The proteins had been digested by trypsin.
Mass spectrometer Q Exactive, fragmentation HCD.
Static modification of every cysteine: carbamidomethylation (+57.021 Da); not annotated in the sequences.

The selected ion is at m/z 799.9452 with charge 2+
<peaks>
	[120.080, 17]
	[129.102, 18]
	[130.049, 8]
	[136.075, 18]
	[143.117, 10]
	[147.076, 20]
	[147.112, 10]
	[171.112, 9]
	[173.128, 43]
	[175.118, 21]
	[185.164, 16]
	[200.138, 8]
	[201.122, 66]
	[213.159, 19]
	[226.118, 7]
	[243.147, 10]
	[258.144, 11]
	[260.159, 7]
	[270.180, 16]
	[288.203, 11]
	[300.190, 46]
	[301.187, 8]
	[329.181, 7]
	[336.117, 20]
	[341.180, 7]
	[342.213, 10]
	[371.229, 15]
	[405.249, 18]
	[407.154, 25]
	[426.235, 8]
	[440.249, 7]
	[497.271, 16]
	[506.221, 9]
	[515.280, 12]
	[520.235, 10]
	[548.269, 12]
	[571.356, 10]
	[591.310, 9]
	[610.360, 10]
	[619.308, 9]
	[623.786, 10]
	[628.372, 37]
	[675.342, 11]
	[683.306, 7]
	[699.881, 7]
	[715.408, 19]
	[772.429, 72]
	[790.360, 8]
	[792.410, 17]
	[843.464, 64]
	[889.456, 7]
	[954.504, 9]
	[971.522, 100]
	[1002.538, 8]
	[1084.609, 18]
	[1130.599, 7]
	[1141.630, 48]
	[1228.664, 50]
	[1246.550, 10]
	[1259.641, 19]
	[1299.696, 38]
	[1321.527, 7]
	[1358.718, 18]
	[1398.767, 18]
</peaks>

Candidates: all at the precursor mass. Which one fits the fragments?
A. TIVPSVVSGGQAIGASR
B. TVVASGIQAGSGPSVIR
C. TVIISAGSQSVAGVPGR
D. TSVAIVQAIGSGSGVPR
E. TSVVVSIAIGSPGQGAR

Final answer: B, TVVASGIQAGSGPSVIR. In terms of matched b and y ions, the counts are 2 for A, 18 for B, 4 for C, 4 for D and 1 for E.

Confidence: confident, 99%
Annotation:
971.522: b11
772.429: y8
201.122: b2
843.464: y9
1228.664: y13
1141.630: y12
300.190: b3
173.128: a2
1299.696: y14
628.372: b7
175.118: y1
715.408: y7
213.159: internal VI
1084.609: y11
1398.767: y15
185.164: internal VI-CO
270.180: internal VVA
497.271: b6-H2O
371.229: b4
515.280: b6
288.203: y2
258.144: internal VAS
610.360: b7-H2O
143.117: internal VA-CO
571.356: y5
171.112: internal VA
341.180: internal GPSV
699.881: y15²⁺
329.181: internal ASGI
440.249: b5-H2O